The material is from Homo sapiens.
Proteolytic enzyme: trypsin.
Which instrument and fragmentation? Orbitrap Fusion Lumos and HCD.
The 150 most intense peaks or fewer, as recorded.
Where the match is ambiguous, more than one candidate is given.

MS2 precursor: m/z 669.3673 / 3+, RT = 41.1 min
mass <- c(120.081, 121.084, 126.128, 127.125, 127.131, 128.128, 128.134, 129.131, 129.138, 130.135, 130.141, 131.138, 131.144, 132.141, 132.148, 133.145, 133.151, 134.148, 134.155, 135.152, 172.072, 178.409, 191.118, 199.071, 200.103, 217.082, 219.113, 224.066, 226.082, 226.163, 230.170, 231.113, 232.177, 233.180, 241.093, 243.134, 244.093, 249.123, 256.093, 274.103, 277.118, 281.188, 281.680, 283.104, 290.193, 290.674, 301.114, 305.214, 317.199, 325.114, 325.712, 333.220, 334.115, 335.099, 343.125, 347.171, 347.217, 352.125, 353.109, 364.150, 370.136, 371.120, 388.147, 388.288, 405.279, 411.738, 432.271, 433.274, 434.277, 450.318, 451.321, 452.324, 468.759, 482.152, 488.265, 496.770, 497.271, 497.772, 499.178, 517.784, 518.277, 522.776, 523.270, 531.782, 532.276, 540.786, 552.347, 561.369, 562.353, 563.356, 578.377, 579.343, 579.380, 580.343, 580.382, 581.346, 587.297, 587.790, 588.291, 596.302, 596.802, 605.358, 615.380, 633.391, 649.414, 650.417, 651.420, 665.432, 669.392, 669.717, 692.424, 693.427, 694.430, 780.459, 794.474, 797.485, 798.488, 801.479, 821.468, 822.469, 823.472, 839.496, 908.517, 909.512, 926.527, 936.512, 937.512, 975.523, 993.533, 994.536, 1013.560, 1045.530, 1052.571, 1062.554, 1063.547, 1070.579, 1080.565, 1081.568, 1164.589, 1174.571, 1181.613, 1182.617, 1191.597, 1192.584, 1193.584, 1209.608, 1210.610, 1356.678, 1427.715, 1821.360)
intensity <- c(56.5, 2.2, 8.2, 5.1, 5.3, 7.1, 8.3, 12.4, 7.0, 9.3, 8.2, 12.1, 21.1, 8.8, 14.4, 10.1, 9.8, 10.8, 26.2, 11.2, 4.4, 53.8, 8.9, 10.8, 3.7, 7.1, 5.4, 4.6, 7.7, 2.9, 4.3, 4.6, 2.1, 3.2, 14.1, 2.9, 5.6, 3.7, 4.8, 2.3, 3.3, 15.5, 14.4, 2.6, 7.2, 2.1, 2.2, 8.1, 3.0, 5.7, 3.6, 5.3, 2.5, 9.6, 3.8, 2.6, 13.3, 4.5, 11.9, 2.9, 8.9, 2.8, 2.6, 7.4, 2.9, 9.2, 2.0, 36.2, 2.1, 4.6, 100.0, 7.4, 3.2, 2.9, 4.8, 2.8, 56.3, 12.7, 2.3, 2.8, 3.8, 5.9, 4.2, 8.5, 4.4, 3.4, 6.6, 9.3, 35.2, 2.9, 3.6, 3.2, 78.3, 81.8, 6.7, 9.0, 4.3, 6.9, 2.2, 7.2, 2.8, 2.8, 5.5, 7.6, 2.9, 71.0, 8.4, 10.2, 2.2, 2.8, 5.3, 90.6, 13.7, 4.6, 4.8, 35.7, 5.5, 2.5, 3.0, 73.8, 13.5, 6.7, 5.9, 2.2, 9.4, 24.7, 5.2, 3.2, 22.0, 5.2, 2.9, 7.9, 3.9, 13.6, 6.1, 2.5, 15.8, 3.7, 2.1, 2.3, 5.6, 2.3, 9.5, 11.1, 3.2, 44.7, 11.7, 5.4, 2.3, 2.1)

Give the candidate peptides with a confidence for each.
(tmtpro)-QFIENGSEFAQK(tmtpro)
Confidence in the match: 0.99

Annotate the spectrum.
immonium F: 120.081
immonium F 13C: 121.084
tag reporter: 126.128
tag reporter: 127.125
tag reporter: 127.131
tag reporter: 128.128
tag reporter: 128.134
tag reporter: 129.131
tag reporter: 129.138
tag reporter: 130.135
tag reporter: 130.141
tag reporter: 131.138
tag reporter: 131.144
tag reporter: 132.141
tag reporter: 132.148
tag reporter: 133.145
tag reporter: 133.151
tag reporter: 134.148
tag reporter: 134.155
tag reporter: 135.152
internal-NG: 172.072
internal-FA-CO: 191.118
internal-SE-H2O: 199.071
internal-AQ: 200.103
internal-SE: 217.082
internal-FA: 219.113
internal-EN-H2O: 226.082
y(1) 2+: 226.163
internal-IE: 243.134
internal-EN: 244.093
internal-EF-CO: 249.123
internal-GSE-H2O: 256.093
internal-GSE: 274.103
internal-EF: 277.118
y(2)-NH3 2+: 281.680
internal-ENG-H2O: 283.104
y(2) 2+: 290.193
internal-ENG: 301.114
whole tag: 305.214
y(3)-NH3 2+: 317.199
y(3) 2+: 325.712
internal-FAQ: 347.171
internal-SEF: 364.150
internal-ENGS: 388.147
a(1): 405.279
b(1): 433.274
b(1) 13C: 434.277
y(1): 451.321
y(1) 13C: 452.324
a(2): 552.347
y(2)-H2O: 561.369
y(2)-NH3: 562.353
y(2)-NH3 13C: 563.356
y(2): 579.380
b(2): 580.343
y(2) 13C: 580.382
b(2) 13C: 581.346
y(3)-NH3: 633.391
y(3): 650.417
y(3) 13C: 651.420
a(3): 665.432
b(3): 693.427
b(3) 13C: 694.430
y(4)-NH3: 780.459
a(4): 794.474
y(4): 797.485
y(4) 13C: 798.488
b(4): 822.469
b(4) 13C: 823.472
y(5)-H2O: 908.517
y(5): 926.527
b(5): 936.512
b(5) 13C: 937.512
b(6)-H2O: 975.523
b(6): 993.533
b(6) 13C: 994.536
y(6): 1013.560
y(7)-H2O: 1052.571
b(7)-H2O: 1062.554
y(7): 1070.579
b(7): 1080.565
b(7) 13C: 1081.568
a(8): 1181.613
a(8) 13C: 1182.617
b(8)-H2O: 1191.597
b(8)-NH3: 1192.584
b(8)-NH3 13C: 1193.584
b(8): 1209.608
b(8) 13C: 1210.610
b(9): 1356.678
b(10): 1427.715

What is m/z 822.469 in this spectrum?
It is b(4) at m/z 822.469: the first 4 residues (QFIE), charge 1+.

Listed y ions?
y1, y2, y3, y4, y5, y6 and y7.